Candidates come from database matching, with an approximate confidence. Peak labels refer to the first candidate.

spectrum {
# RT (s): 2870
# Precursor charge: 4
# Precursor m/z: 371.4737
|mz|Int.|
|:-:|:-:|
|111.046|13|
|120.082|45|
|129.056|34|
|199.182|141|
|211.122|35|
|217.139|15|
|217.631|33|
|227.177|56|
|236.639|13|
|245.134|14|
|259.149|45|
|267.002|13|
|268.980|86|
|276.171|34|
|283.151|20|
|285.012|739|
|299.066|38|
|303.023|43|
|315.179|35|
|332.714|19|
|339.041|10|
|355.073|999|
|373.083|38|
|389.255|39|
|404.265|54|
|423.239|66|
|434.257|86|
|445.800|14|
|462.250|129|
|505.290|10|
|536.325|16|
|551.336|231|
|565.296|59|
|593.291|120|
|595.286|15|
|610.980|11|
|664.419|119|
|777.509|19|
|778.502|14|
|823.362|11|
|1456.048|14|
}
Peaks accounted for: y3+ +TRK = 404.265, y4+ +F = 551.336, y4++ = 276.171, y5+ +I = 664.419, y5++ = 332.714, y6+ +L = 777.509, y6++ = 389.255, y7++ +I = 445.800, b3+ +ARS = 315.179, b4+ +F = 462.250, b5+ +M = 593.291, b2-NH3+ = 211.122, a4+ = 434.257, a5+ = 565.296, internal FMIL = 505.290, imm. F = 120.082
Match: ARSFMILIFTRK (99%)
Modifications: none
Calculated mass: 1481.8541 Da
Mass error: +7.8 ppm
Share of listed intensity explained: 30%
Backbone bonds with an ion: 7 of 11
Organism: Homo sapiens

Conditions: The sample under study is from Homo sapiens. Digested with trypsin. Fragment ions were generated by HCD.